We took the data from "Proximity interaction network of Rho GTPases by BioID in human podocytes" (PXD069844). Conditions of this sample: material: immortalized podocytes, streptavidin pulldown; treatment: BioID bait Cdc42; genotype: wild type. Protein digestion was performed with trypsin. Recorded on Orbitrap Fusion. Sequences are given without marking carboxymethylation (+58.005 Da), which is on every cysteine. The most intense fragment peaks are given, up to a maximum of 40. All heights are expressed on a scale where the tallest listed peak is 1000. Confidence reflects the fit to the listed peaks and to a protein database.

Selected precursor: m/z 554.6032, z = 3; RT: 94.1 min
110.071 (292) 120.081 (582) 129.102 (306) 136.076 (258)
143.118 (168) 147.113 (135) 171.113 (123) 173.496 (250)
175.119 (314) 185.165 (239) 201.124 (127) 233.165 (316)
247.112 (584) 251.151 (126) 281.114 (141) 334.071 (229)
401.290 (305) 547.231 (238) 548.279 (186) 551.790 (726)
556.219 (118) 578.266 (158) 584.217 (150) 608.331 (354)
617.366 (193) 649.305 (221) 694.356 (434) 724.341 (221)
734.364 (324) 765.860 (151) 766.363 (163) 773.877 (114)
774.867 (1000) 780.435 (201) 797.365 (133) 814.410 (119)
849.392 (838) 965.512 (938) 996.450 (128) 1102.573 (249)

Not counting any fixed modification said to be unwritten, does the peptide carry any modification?
Negative.

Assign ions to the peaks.
175.119 (y1), 401.290 (y3), 617.366 (y5), 780.435 (y6), 965.512 (y8), 1102.573 (y9), 551.790 (y9^2+), 608.331 (y10^2+), 694.356 (y12^2+), 774.867 (y13^2+), 765.860 (y13-H2O^2+), 247.112 (a2), 251.151 (internal-IH), 334.071 (internal-CGD), 110.071 (immonium H), 136.076 (immonium Y), 766.363 (y13-H2O^2+ 13C)

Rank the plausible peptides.
ICGDIHGQYTDLLR, 0.99